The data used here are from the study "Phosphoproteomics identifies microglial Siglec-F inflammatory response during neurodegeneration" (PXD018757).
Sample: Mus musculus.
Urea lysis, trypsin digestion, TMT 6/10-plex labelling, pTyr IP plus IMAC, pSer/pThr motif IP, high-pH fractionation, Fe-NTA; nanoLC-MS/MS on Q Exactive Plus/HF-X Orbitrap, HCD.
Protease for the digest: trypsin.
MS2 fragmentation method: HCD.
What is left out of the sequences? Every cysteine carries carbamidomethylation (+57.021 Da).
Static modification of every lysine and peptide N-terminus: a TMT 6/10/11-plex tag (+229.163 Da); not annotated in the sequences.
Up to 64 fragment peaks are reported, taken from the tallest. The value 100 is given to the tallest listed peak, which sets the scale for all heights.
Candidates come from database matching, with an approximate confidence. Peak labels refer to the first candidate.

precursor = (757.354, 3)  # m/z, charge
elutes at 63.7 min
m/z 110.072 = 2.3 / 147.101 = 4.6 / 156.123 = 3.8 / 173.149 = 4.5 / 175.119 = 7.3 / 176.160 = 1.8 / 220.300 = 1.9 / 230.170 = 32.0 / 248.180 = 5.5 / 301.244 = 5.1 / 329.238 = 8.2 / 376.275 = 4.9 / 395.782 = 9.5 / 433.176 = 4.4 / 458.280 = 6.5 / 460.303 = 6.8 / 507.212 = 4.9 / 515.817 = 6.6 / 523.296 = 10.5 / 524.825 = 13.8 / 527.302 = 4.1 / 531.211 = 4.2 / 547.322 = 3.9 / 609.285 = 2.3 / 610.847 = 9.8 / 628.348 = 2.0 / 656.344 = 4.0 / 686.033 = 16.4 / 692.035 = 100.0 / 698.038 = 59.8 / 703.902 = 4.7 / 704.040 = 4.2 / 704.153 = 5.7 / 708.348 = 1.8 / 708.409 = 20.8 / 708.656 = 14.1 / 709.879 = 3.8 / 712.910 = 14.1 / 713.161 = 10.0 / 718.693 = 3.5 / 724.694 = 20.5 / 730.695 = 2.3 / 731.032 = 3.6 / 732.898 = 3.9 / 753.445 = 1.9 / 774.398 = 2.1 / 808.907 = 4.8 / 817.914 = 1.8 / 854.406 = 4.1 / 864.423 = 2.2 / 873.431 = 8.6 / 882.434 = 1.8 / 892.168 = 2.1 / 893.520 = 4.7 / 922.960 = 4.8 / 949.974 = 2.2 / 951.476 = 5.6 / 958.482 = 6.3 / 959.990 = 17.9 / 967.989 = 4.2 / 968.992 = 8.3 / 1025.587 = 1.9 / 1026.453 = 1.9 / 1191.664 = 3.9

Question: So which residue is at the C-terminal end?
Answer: K, lysine.

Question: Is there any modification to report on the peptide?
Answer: Yes. Modification entry: phosphorylation on S3 and phosphorylation on S6.

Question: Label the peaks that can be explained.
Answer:
230.170	whole tag
301.244	a1
329.238	b1
376.275	y1
395.782	y3++
458.280	b2
460.303	y4++
515.817	y5-H2O++
524.825	y5++
527.302	b3-H3PO4
610.847	y7++
656.344	b4-H3PO4
709.879	y9-H3PO4++
724.694	precursor-H3PO4+++
774.398	y10-H3PO4++

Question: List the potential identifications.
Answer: VES(+79.97)EES(+79.97)GDEEGKK - very high, 99%

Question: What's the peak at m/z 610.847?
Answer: m/z 610.847 is assigned as y7++, that is, the last 7 residues (GDEEGKK), charge 2+.